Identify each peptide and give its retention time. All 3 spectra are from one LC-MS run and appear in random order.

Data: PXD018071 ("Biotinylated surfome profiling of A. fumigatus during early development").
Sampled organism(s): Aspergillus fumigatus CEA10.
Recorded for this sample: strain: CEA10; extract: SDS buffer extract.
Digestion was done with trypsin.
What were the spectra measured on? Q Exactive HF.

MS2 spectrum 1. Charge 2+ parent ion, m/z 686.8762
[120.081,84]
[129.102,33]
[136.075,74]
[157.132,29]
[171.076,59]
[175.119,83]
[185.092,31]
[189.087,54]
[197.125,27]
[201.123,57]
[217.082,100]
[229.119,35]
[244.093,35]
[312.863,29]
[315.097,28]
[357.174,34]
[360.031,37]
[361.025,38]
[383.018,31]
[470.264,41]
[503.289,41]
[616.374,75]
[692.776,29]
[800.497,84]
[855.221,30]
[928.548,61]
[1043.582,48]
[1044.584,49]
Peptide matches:
- TDLDQLAINTIR (99%)
Peak identities:
175.119,y1+
189.087,a2+
201.123,int DL-CO
217.082,b2+
229.119,int DL
244.093,int DQ
357.174,int LDQ
503.289,y4+
616.374,y5+
800.497,y7+
928.548,y8+
1043.582,y9+
1044.584,y9+ isotope
Recorded at 68.7 min

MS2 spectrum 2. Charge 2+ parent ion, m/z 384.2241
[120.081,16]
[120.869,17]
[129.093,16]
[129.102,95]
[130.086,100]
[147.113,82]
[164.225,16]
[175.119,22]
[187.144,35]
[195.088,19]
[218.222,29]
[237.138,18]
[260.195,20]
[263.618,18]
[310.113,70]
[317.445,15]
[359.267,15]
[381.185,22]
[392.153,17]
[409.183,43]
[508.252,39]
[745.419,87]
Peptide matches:
- N(deam)GHVVIK (90%)
Peak identities:
129.102,y1-H2O+
130.086,y1-NH3+
147.113,y1+
195.088,int GH
260.195,y2+
310.113,b3+
359.267,y3+
381.185,a4+
392.153,b4-NH3+
409.183,b4+
508.252,b5+
Recorded at 23.2 min

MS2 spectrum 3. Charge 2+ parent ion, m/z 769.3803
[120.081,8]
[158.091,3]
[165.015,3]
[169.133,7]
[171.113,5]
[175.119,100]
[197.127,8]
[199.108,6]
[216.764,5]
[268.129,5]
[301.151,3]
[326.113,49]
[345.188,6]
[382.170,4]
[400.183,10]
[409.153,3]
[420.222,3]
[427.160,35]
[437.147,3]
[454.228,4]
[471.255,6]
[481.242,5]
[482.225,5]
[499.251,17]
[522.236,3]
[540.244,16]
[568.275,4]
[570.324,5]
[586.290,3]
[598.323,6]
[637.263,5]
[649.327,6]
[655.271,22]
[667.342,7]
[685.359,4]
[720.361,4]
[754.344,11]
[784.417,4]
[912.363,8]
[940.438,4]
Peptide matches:
- VPTSNVSVVDLTC(triox)R (90%)
Peak identities:
158.091,y1-NH3+
169.133,a2+
171.113,int PT-CO
175.119,y1+
197.127,b2+
199.108,int PT
301.151,int SNV
326.113,y2+
400.183,int PTSN
409.153,y3-H2O+
427.160,y3+
471.255,a5+
481.242,b5-H2O+
482.225,b5-NH3+
499.251,b5+
522.236,y4-H2O+
540.244,y4+
568.275,y10-H2O++
570.324,a6+
598.323,b6+
637.263,y5-H2O+
655.271,y5+
667.342,b7-H2O+
754.344,y6+
784.417,b8+
940.438,y8+
Recorded at 58.9 min